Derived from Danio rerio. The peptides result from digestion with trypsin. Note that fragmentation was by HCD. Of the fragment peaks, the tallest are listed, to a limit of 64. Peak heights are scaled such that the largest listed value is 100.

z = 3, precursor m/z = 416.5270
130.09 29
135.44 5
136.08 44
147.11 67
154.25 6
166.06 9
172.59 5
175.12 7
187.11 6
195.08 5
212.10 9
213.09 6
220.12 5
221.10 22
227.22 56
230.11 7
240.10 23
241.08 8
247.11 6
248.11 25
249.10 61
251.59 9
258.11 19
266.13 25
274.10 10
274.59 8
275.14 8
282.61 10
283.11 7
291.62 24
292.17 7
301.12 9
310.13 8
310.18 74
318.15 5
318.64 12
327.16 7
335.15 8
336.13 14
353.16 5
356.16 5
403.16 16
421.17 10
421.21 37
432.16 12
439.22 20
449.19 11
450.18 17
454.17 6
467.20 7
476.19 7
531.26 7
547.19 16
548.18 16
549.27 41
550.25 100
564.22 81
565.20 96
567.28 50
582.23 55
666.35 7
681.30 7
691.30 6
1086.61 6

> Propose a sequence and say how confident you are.
QHSNDVQEYK (prob. 99%)

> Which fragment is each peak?
y1-NH3 at 130.09 | imm(Y) at 136.08 | y1 at 147.11 | int(QE-CO) at 230.11 | int(QE-H2O) at 240.10 | b2-H2O at 248.11 | b2-NH3 at 249.10 | int(QE) at 258.11 | b2 at 266.13 | y4-H2O++ at 275.14 | b5-H2O++ at 282.61 | b5-NH3++ at 283.11 | b5++ at 291.62 | y2-H2O at 292.17 | y2 at 310.18 | b3-H2O at 335.15 | b3-NH3 at 336.13 | b3 at 353.16 | int(QEY-H2O) at 403.16 | int(QEY) at 421.17 | y3-H2O at 421.21 | y3 at 439.22 | b4-H2O at 449.19 | b4-NH3 at 450.18 | int(HSND) at 454.17 | b4 at 467.20 | y4-H2O at 549.27 | y4-NH3 at 550.25 | b5-H2O at 564.22 | b5-NH3 at 565.20 | y4 at 567.28 | b5 at 582.23 | y5 at 666.35 | b6 at 681.30